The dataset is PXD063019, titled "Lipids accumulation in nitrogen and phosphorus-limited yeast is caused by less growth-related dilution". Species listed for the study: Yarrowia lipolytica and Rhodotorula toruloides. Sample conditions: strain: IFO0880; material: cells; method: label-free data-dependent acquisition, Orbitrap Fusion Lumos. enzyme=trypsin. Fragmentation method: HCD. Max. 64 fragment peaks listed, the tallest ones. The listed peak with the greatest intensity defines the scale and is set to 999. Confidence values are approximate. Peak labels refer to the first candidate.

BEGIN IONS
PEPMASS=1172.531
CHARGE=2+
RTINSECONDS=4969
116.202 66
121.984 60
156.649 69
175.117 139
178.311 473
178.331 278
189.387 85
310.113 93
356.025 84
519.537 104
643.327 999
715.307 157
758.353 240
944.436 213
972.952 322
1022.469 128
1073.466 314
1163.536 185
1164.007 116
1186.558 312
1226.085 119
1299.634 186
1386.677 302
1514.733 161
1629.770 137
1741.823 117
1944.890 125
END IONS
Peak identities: {"y(1)": 175.117, "y(5)": 643.327, "y(6)": 758.353, "y(7)": 944.436, "y(8)": 1073.466, "y(9)": 1186.558, "y(10)": 1299.634, "y(11)": 1386.677, "y(12)": 1514.733, "y(13)": 1629.770, "y(15)": 1944.890, "y(15)²⁺": 972.952, "y(16)²⁺": 1022.469, "b(7)": 715.307, "precursor-H2O²⁺": 1163.536, "precursor-NH3²⁺": 1164.007}
Proposed peptides:
1) GGGEVWEDQSLLEWDPSHFR - 0.99
Modified residues: none; Share of listed intensity explained: 72%; Bonds covered: 12 of 19